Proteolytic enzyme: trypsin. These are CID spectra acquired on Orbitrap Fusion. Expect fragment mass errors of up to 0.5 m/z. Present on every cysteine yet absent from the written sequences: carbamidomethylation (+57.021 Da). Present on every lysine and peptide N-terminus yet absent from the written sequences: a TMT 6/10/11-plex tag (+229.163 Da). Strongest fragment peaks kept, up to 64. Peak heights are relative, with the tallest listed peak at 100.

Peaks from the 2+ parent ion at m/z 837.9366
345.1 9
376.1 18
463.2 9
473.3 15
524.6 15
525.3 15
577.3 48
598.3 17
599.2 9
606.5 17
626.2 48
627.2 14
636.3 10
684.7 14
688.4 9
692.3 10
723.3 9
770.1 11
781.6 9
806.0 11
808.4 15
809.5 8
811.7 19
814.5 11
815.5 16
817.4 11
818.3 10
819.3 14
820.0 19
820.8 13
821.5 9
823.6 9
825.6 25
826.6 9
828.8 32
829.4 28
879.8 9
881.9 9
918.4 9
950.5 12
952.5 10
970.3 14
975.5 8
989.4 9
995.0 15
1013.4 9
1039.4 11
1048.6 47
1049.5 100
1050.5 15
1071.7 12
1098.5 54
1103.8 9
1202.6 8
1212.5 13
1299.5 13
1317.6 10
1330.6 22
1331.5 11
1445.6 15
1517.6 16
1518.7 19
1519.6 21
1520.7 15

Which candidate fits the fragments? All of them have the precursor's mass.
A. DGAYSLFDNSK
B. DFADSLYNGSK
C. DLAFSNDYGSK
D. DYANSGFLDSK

A
Count the b and y ions that match: 15 for A, 6 for B, 6 for C and 6 for D.

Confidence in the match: very high
Assigned peaks:
- b1, 345.1
- y1, 376.1
- y2, 463.2
- b3, 473.3
- y3, 577.3
- b4, 636.3
- y4, 692.3
- b5, 723.3
- a6, 808.4
- y5-H2O, 821.5
- p-H2O++, 828.8
- y6, 952.5
- y7, 1039.4
- b8, 1098.5
- y8, 1202.6
- b9, 1212.5
- b10, 1299.5
- y10, 1330.6
- y10 isotope, 1331.5